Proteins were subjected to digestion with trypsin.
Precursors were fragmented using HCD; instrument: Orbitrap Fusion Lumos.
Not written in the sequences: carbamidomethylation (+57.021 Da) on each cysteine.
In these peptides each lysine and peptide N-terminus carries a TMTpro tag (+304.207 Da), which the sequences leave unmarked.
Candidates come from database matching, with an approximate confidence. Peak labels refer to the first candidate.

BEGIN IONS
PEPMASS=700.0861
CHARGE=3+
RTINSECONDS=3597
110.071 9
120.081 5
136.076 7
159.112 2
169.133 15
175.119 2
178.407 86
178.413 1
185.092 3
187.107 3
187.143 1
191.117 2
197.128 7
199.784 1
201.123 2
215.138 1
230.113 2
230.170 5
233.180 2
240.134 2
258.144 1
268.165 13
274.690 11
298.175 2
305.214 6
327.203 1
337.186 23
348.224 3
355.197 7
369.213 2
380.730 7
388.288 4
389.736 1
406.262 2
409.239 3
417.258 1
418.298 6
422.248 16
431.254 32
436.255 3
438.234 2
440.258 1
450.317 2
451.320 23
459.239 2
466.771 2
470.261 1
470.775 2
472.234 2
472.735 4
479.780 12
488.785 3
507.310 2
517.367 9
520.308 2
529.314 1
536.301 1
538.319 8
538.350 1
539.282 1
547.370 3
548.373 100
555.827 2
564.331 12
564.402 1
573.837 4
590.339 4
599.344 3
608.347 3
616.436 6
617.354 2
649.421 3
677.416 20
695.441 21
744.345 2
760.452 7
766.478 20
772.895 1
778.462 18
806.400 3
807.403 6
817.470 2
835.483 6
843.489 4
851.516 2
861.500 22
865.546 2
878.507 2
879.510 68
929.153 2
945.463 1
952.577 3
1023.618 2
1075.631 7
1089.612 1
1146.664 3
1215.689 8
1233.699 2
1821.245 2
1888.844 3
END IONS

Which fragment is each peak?
451.32 -> y1, 548.37 -> y2, 274.69 -> y2++, 695.44 -> y3, 348.22 -> y3++, 766.48 -> y4, 865.55 -> y5, 952.58 -> y6, 1023.62 -> y7, 406.26 -> b1, 507.31 -> b2, 564.33 -> b3, 677.42 -> b4, 778.46 -> b5, 879.51 -> b6, 1075.63 -> b8, 1146.66 -> b9, 1233.70 -> b10, 760.45 -> b5-H2O, 861.50 -> b6-H2O, 1215.69 -> b10-H2O, 649.42 -> a4, 851.52 -> a6, 159.11 -> int(SV-CO), 169.13 -> int(PV-CO), 187.11 -> int(SV), 187.14 -> int(IT-CO), 197.13 -> int(PV), 215.14 -> int(IT), 240.13 -> int(VAS-H2O), 258.14 -> int(VAS), 268.17 -> int(PVA), 298.18 -> int(TPV), 355.20 -> int(PVAS), 369.21 -> int(TPVA), 120.08 -> Imm-F, 305.21 -> cleaved tag

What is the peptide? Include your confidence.
TTGITTPVASVAFPK (very high, 99%)

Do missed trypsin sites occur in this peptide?
The peptide contains none.

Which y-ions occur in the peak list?
y1, y2, y3, y4, y5, y6 and y7.